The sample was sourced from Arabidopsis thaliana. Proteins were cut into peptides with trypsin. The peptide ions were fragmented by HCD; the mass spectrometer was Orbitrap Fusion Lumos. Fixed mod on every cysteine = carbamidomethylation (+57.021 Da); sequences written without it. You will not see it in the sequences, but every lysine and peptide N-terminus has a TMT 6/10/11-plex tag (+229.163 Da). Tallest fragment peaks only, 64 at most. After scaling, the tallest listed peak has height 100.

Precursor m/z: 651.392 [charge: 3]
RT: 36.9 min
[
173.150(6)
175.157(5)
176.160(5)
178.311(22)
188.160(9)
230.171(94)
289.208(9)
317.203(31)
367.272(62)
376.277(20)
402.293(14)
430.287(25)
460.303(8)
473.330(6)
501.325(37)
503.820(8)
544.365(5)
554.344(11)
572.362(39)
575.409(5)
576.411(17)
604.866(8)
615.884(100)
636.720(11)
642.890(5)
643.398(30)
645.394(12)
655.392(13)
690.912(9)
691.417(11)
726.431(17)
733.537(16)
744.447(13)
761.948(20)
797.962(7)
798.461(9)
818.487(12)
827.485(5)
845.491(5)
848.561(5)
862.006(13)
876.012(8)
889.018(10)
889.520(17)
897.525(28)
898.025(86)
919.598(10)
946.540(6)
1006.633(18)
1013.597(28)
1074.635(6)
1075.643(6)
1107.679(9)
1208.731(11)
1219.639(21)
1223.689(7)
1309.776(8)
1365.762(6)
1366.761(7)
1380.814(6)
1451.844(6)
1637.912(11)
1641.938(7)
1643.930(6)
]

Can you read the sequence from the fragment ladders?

The precursor sits at m/z 651.392 with charge 3+, so the neutral mass is 1951.154 Da.

Start at 19.018 (water plus a proton) and follow the y series from the C-terminus:
y1 376.277: +357.259 = K(+229.16)
y2 733.537: +357.260 = K(+229.16)
y3 848.561: +115.024 = D
y4 919.598: +71.037 = A
y5 1006.633: +87.035 = S
y6 1107.679: +101.046 = T
y7 1208.731: +101.052 = T
y8 1309.776: +101.045 = T
y9 1380.814: +71.038 = A
y10 1451.844: +71.030 = A
What is left from the last y ion to MH+: 500.32 = an open gap

Starting from a proton (1.007), the b series reads from the N-terminus:
b1 317.203: +316.196 = S with the terminal +229.16
b2 430.287: +113.084 = L/I
b3 501.325: +71.038 = A
b4 572.362: +71.037 = A
b5 643.398: +71.036 = A
b6 744.447: +101.049 = T
b7 845.491: +101.044 = T
b8 946.540: +101.049 = T
b ion 1219.639: +273.099 = possibly C(+57.02) + L/I, or S + W
From: last b ion; to: whole peptide (MH+ - H2O); difference: 714.51 = perhaps K(+229.16) + K(+229.16)

It matches SLAAATTTSADKK, which is 1951.156 Da by calculation. The masses do not tell L from I, so that choice is not read from the ladders.

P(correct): 99%
Labelled peaks: intact tag = 230.171, a1 = 289.208, b1 = 317.203, y2^2 = 367.272, y1 = 376.277, a2 = 402.293, b2 = 430.287, y4^2 = 460.303, a3 = 473.330, b3 = 501.325, y5^2 = 503.820, a4 = 544.365, y6^2 = 554.344, b4 = 572.362, y7^2 = 604.866, b5 = 643.398, precursor-18^3 = 645.394, y8^2 = 655.392, y9^2 = 690.912, y9^2 13C = 691.417, y10^2 = 726.431, y2 = 733.537, b6 = 744.447, y11^2 = 761.948, y12^2 = 818.487, b7-18 = 827.485, b7 = 845.491, y3 = 848.561, y4 = 919.598, b8 = 946.540, y5 = 1006.633, y6 = 1107.679, y7 = 1208.731, b11 = 1219.639, y8 = 1309.776, y9 = 1380.814, y10 = 1451.844